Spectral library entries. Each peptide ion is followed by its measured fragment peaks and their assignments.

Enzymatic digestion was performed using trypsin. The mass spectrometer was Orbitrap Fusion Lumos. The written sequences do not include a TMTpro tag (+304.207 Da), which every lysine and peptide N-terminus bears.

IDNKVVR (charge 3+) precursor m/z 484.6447
Mz=175.119 | h=24 | annotation=y1
Mz=226.810 | h=2
Mz=226.825 | h=24
Mz=230.170 | h=7
Mz=232.086 | h=2
Mz=233.186 | h=2
Mz=257.161 | h=3 | annotation=y2-17
Mz=274.187 | h=4 | annotation=y2
Mz=305.214 | h=8 | annotation=intact tag
Mz=323.226 | h=2
Mz=356.229 | h=1 | annotation=y3-17
Mz=360.562 | h=1
Mz=373.254 | h=2 | annotation=y3
Mz=388.290 | h=10
Mz=390.303 | h=4 | annotation=a1
Mz=391.244 | h=6
Mz=418.299 | h=15 | annotation=b1
Mz=451.320 | h=4
Mz=451.791 | h=2 | annotation=y5-17^2
Mz=460.305 | h=29 | annotation=y5^2
Mz=517.816 | h=3 | annotation=y6^2
Mz=526.343 | h=7
Mz=533.327 | h=21 | annotation=b2
Mz=539.840 | h=5
Mz=540.340 | h=35 | annotation=b4^2
Mz=575.876 | h=5
Mz=589.874 | h=18 | annotation=b5^2
Mz=637.385 | h=11
Mz=639.406 | h=9 | annotation=b6^2
Mz=645.897 | h=89
Mz=648.902 | h=100
Mz=736.497 | h=2
Mz=745.429 | h=2
Mz=747.455 | h=3
Mz=758.464 | h=13
Mz=760.465 | h=8
Mz=761.455 | h=3
Mz=764.479 | h=16
Mz=786.457 | h=2
Mz=807.417 | h=1
Mz=808.533 | h=7
Mz=813.529 | h=2
Mz=814.537 | h=3
Mz=868.499 | h=2
Mz=873.488 | h=2
Mz=918.531 | h=3
Mz=955.541 | h=2
Mz=966.747 | h=1
Mz=986.577 | h=2
Mz=1017.611 | h=3 | annotation=y6-17
Mz=1023.612 | h=2
Mz=1034.626 | h=4 | annotation=y6
Mz=1049.611 | h=2
Mz=1058.604 | h=5
Mz=1067.636 | h=5
Mz=1069.605 | h=1
Mz=1098.619 | h=2
Mz=1112.618 | h=12
Mz=1129.645 | h=64
Mz=1133.647 | h=32
Mz=1141.678 | h=63
Mz=1157.640 | h=18
Mz=1162.644 | h=10
Mz=1169.671 | h=17
Reliability: firm, 99%

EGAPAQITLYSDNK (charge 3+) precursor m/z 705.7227
Mz=215.138 | h=5 | annotation=int IT
Mz=226.813 | h=12
Mz=226.829 | h=15
Mz=230.170 | h=6
Mz=297.155 | h=27 | annotation=int PAQ
Mz=305.214 | h=9 | annotation=intact tag
Mz=307.176 | h=3
Mz=308.160 | h=5
Mz=325.186 | h=9
Mz=330.187 | h=22
Mz=365.707 | h=13
Mz=374.219 | h=9
Mz=388.288 | h=9
Mz=424.715 | h=5
Mz=429.735 | h=15
Mz=434.256 | h=18 | annotation=b1
Mz=451.319 | h=22 | annotation=y1
Mz=476.249 | h=4
Mz=486.278 | h=8
Mz=489.238 | h=3
Mz=491.278 | h=5 | annotation=b2
Mz=493.274 | h=7
Mz=525.736 | h=5
Mz=527.795 | h=17
Mz=534.318 | h=8 | annotation=a3
Mz=536.800 | h=13
Mz=539.733 | h=7
Mz=547.340 | h=13
Mz=562.315 | h=100 | annotation=b3
Mz=565.362 | h=19 | annotation=y2
Mz=631.317 | h=3
Mz=659.369 | h=3 | annotation=b4
Mz=664.398 | h=5
Mz=664.899 | h=9
Mz=665.399 | h=29
Mz=680.387 | h=16 | annotation=y3
Mz=702.410 | h=4 | annotation=a5
Mz=730.405 | h=34 | annotation=b5
Mz=750.395 | h=5 | annotation=y4-17
Mz=767.420 | h=36 | annotation=y4
Mz=775.370 | h=9
Mz=793.384 | h=8
Mz=830.468 | h=4 | annotation=a6
Mz=858.462 | h=49 | annotation=b6
Mz=863.514 | h=17
Mz=906.465 | h=3
Mz=913.458 | h=3 | annotation=y5-17
Mz=930.483 | h=26 | annotation=y5
Mz=959.527 | h=3
Mz=971.547 | h=6 | annotation=b7
Mz=976.595 | h=3
Mz=1043.563 | h=6 | annotation=y6
Mz=1054.579 | h=7 | annotation=b8-18
Mz=1072.592 | h=4 | annotation=b8
Mz=1096.463 | h=3
Mz=1144.613 | h=4 | annotation=y7
Mz=1172.670 | h=2
Mz=1174.672 | h=4
Mz=1209.556 | h=3
Mz=1248.706 | h=5
Mz=1249.712 | h=9
Mz=1252.722 | h=5
Mz=1254.727 | h=5
Mz=1255.714 | h=6
Reliability: firm, 99%